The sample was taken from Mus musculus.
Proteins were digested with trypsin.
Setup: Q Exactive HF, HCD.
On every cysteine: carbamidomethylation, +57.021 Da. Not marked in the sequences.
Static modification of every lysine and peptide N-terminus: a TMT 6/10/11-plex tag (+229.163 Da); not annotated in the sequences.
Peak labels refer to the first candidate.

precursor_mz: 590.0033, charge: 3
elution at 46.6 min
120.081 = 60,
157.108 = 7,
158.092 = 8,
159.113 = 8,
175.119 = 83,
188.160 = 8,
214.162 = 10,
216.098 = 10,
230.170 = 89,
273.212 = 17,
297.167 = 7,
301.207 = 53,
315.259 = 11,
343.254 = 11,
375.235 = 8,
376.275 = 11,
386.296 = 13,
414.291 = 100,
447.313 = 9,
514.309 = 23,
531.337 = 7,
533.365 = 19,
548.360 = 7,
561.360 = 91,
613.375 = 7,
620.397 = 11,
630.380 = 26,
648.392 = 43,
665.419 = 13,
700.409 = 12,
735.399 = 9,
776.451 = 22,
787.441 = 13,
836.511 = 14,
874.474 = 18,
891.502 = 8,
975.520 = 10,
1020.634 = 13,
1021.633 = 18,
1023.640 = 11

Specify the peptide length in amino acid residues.
Peptide length = 14 residues.

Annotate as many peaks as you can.
y1 at 175.119 | y4 at 531.337 | y8 at 891.502 | b1 at 301.207 | b2 at 414.291 | b3 at 561.360 | b4 at 648.392 | b5 at 776.451 | y1-H2O at 157.108 | y1-NH3 at 158.092 | y4-NH3 at 514.309 | y5-NH3 at 613.375 | y6-NH3 at 700.409 | y7-NH3 at 787.441 | y8-NH3 at 874.474 | y9-NH3 at 975.520 | b4-H2O at 630.380 | a1 at 273.212 | a2 at 386.296 | a3 at 533.365 | a4 at 620.397 | SQ internal at 216.098 | imm. F at 120.081 | cleaved tag at 230.170

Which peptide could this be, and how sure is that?
ALFSQTSSSVSLRR
Estimated probability: 99%

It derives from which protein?
Laminin subunit alpha-5 (Lama5, Q61001), residues 1798 to 1811; the same sequence is also encoded elsewhere (other genes: 1).